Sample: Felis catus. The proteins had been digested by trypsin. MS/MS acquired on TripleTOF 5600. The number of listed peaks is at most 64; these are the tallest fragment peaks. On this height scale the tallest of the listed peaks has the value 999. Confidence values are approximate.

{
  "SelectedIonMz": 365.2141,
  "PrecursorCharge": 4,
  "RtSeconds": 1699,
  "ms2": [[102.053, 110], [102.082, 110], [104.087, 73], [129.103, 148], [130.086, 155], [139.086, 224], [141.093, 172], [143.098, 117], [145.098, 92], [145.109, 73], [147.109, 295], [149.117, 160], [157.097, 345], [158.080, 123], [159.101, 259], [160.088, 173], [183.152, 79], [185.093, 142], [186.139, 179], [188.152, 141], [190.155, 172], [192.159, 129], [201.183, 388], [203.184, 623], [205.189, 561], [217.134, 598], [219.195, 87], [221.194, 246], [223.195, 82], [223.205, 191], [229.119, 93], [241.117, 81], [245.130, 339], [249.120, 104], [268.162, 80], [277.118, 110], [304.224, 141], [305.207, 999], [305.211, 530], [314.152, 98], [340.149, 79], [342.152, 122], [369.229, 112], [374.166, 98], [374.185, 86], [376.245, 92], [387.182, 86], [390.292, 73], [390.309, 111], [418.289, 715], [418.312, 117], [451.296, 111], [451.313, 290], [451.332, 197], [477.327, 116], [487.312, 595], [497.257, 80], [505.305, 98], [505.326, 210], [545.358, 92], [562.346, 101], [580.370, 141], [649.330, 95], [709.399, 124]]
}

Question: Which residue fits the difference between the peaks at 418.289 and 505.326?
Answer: That is a gap of 87.037, so it matches serine (S) (residue mass 87.032).

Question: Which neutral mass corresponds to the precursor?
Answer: That works out to 1456.827 Da: (m/z − 1.00728) × 4.

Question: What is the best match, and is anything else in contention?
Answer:
#1 [+304.2054]-ISPFEEK[+304.2054] (0.98)

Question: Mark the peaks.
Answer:
mz,ion
451.313,y1 +K[+304.2054]
580.370,y2 +E
709.399,y3 +E
418.289,b1 +[+304.2054]-I
505.326,b2 +S
562.346,y2-H2O
487.312,b2-H2O
390.309,a1
477.327,a2
102.053,immonium E
305.211,tag ion